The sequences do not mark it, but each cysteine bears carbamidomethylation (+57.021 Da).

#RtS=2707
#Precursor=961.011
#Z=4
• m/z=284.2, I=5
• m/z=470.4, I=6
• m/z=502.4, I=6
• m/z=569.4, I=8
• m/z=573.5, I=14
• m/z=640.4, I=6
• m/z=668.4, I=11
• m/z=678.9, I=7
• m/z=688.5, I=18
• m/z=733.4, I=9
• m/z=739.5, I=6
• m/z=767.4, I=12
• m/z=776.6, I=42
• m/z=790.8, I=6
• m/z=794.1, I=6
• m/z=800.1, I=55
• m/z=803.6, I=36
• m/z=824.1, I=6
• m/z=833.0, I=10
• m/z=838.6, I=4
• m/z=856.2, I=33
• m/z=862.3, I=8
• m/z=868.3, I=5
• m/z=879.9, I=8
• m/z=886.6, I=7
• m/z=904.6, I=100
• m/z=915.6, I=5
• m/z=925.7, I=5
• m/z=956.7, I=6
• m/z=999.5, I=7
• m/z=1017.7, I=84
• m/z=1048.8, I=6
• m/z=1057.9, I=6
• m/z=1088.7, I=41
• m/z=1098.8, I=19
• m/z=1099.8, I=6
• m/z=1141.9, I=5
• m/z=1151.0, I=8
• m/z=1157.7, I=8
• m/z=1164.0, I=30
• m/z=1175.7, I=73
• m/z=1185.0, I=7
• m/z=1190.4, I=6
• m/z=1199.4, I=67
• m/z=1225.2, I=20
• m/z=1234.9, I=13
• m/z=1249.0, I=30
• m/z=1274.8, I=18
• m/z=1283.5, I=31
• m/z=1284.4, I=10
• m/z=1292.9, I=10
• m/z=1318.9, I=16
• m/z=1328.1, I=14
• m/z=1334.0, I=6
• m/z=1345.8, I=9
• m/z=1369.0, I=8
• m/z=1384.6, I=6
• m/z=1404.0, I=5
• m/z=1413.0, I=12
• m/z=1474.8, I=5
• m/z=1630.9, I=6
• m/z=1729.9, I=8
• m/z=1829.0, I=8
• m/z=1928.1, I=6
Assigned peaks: y4+ 502.4, y5+ +A 573.5, y6+ +D 688.5, y7+ +D 803.6, y8+ +T 904.6, y9+ +I 1017.7, y10+ +A 1088.7, y11+ +S 1175.7, y12+ +V 1274.8, y13+ +A 1345.8, y14+ +E 1474.8, b7+ 640.4, b8+ +V 739.5, b9+ +V 838.6, b24++ 1249.0, b24+++ 833.0, b26++ +AV 1334.0, b28++ +SA 1413.0, y8-H2O+ 886.6, y11-H2O+ 1157.7, b28-H2O++ 1404.0, b20-H2O+++ or b20-NH3+++ 668.4, parent-H2O++++ 956.7
Leading candidate: VAPGESVVVVTDDKRAPIGEALYEAVSAITDDATILR
Confidence: 0.90
Mods: none | Formula: C168H278N44O58 | Bond coverage: 14 of 36 | Measured neutral mass: 3840.015 Da

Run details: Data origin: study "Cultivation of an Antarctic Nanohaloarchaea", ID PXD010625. The sample: run type: fraction series; organism: Candidatus Nanohaloarchaeum antarcticus with Halorubrum lacusprofundi (enrichment co-culture); material: cells (whole cell protein extract); extract: SDS-PAGE gel slice, in-gel trypsin digest; fraction: gel slice 52-95 kDa. Cleaved with trypsin. Data acquired on Orbitrap Fusion Lumos. Low-resolution MS/MS; allow 0.5 m/z on fragment masses.